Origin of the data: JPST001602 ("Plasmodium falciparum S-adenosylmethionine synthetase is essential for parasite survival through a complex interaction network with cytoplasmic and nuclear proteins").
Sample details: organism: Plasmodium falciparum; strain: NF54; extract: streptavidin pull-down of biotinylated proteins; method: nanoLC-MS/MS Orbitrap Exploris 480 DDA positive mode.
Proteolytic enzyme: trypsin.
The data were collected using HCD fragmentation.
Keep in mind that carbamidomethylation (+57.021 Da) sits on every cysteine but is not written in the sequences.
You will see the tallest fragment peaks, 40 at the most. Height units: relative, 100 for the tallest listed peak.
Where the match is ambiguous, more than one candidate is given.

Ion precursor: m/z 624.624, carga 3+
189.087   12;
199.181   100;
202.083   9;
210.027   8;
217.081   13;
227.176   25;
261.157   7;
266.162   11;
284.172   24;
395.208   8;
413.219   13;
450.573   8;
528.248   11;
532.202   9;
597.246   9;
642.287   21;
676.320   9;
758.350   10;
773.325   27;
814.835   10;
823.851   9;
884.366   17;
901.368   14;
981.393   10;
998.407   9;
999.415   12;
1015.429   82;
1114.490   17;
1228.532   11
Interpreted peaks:
- 284.172: y2
- 413.219: y3
- 528.248: y4
- 642.287: y5
- 773.325: y6
- 901.368: y7
- 1015.429: y8
- 1114.490: y9
- 1228.532: y10
- 227.176: b2
- 266.162: y2-H2O
- 395.208: y3-H2O
- 884.366: y7-NH3
- 998.407: y8-NH3
- 814.835: y14-NH3++
- 199.181: a2
- 189.087: int(TS)
- 202.083: int(SN)
- 217.081: int(DT)
Interpretation: IIDTSNNVNQMNDEHK, 0.99
Measured neutral mass: 1870.850 Da